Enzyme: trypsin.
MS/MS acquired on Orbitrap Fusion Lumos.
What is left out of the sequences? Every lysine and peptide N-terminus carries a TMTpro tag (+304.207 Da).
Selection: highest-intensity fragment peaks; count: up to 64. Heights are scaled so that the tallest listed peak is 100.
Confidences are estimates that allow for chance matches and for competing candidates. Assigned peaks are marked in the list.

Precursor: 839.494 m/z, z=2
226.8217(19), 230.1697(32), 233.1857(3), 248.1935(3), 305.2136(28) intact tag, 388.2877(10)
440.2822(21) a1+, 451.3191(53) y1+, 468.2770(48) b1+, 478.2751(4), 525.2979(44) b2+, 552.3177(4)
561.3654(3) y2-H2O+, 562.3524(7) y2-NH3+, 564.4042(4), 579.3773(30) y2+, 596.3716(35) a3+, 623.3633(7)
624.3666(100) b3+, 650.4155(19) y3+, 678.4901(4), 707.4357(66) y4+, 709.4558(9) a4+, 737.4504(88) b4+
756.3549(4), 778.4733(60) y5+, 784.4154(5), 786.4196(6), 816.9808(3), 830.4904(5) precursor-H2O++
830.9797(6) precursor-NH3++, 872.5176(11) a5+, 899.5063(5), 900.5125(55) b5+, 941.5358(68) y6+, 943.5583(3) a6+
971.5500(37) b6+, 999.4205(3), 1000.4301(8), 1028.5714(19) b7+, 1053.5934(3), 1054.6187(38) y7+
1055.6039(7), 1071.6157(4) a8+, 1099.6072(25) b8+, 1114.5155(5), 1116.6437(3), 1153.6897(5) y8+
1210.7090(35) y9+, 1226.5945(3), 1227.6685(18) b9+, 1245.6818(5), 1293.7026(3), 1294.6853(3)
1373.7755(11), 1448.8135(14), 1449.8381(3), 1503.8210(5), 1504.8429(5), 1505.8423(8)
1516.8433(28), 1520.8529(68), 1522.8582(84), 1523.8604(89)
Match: YGVIYAGAQK (confidence 99%)
Elemental formula: C66[13C]14H126N14[15N]4O20; Share of listed intensity explained: 67%; Bonds covered: 9 of 9